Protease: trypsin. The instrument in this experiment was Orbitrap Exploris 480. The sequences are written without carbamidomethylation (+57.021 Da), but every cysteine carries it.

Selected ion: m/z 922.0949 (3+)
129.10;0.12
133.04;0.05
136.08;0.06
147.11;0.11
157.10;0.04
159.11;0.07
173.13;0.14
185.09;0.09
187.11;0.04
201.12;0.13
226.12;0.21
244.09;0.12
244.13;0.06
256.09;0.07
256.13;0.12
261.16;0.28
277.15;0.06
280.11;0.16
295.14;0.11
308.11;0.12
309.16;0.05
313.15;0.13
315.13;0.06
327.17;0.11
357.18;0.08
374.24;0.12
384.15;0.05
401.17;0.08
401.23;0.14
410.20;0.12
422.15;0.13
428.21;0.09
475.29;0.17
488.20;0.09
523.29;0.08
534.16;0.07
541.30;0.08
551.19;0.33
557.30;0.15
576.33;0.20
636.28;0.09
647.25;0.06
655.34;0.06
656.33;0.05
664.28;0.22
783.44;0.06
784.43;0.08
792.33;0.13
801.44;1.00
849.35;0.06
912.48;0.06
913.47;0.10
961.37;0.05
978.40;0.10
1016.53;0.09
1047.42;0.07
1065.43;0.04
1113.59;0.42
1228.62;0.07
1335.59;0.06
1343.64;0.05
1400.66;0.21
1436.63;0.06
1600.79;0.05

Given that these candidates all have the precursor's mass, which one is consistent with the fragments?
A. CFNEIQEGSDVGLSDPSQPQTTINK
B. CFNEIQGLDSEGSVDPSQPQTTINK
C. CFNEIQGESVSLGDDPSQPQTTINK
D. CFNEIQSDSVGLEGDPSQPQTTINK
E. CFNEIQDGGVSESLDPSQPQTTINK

C = CFNEIQGESVSLGDDPSQPQTTINK. Matched b and y fragment ions: 18 for A, 18 for B, 22 for C, 16 for D and 16 for E.

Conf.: almost certain
Interpreted peaks: 801.44 [y7] | 1113.59 [y10] | 551.19 [b4] | 261.16 [y2] | 664.28 [b5] | 1400.66 [y13] | 226.12 [int. QP] | 576.33 [y5] | 475.29 [y4] | 280.11 [a2] | 557.30 [y10 2+] | 173.13 [int. SL-CO] | 401.23 [y7 2+] | 313.15 [int. PSQ] | 422.15 [b3] | 792.33 [b6] | 201.12 [int. SL] | 129.10 [y1-H2O] | 374.24 [y3] | 244.09 [int. NE] | 308.11 [b2] | 410.20 [int. PSQP] | 327.17 [int. PQT] | 295.14 [int. PSQ-H2O] | 147.11 [y1] | 978.40 [b8] | 1016.53 [y9] | 185.09 [int. PS] | 428.21 [int. EIQG] | 636.28 [a5] | 541.30 [int. PQTTI] | 401.17 [int. LGDD] | 357.18 [int. NEI] | 1047.42 [b9-H2O] | 159.11 [int. SV-CO] | 534.16 [b4-NH3] | 1228.62 [y11] | 244.13 [y2-NH3] | 647.25 [b5-NH3] | 655.34 [int. PQTTIN] | 849.35 [b7] | 315.13 [int. QGE] | 912.48 [y8-NH3] | 783.44 [y7-H2O] | 1343.64 [y12] | 309.16 [int. PQT-H2O] | 961.37 [b8-NH3] | 1600.79 [y15] | 133.04 [a1] | 187.11 [int. SV] | 1065.43 [b9] | 157.10 [int. PS-CO]